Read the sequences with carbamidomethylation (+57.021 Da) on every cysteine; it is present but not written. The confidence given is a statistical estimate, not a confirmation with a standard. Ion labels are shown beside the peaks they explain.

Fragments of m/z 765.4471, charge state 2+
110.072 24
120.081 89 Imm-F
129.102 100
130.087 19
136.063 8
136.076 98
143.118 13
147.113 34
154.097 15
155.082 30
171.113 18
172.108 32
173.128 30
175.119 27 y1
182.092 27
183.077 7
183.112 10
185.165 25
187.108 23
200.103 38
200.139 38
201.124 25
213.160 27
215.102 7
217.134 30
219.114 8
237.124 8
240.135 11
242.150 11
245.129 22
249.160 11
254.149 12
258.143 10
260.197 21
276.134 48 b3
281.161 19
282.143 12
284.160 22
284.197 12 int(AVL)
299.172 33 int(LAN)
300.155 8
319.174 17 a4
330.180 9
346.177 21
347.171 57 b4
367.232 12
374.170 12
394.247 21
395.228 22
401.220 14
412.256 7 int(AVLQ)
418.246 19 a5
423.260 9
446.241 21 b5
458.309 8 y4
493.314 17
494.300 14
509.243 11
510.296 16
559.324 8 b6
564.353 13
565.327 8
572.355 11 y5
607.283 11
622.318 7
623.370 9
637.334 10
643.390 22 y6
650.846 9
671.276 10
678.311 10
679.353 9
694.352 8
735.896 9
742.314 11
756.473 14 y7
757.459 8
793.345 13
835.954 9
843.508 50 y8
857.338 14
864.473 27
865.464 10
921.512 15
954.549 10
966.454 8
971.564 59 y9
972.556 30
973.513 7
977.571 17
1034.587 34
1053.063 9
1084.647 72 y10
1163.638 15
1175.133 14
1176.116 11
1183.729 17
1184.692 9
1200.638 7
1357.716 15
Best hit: AGFAVLQSLANGLLR
Probability: 0.99
PTMs: none
Theoretical neutral mass: 1528.8726 Da
Explained intensity: 28%
Cleavages seen: 10 of 14
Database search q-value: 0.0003
From protein: Uncharacterized protein (Esi_0104_0072, D7FH23)
Observed mass: 1528.880 Da

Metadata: The sample derives from Ectocarpus siliculosus. Experimental condition: strain: Ec32; material: histones from isolated nuclei; extract: acid-extracted histones, SDS-PAGE gel band, protease digest. The protease used was trypsin. The measurements used Q Exactive HF-X as the mass spectrometer and HCD for fragmentation.